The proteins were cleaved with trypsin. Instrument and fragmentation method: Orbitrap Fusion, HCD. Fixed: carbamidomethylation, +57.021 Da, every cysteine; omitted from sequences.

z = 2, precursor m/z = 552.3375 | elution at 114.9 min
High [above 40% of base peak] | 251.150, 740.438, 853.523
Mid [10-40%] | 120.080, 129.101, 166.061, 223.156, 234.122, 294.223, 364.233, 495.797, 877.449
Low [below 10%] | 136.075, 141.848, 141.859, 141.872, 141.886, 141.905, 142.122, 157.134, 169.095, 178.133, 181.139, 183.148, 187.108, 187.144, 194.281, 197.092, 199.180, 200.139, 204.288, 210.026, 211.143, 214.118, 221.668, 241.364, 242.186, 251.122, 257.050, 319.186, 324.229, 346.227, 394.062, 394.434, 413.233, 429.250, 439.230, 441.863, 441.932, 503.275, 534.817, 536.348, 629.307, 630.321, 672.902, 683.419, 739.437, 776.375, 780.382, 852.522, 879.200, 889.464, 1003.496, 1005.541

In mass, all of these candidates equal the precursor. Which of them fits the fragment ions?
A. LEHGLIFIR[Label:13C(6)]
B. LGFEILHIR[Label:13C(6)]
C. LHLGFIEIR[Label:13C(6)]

The answer is C. The matched b and y ions number 3 for A, 3 for B and 9 for C.

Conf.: 0.99
Fragment ions:
853.523 y7
740.438 y6
251.150 b2
495.797 y8++
223.156 a2
294.223 y2
364.233 b3
120.080 immonium F
683.419 y5
181.139 y1
536.348 y4
346.227 b3-H2O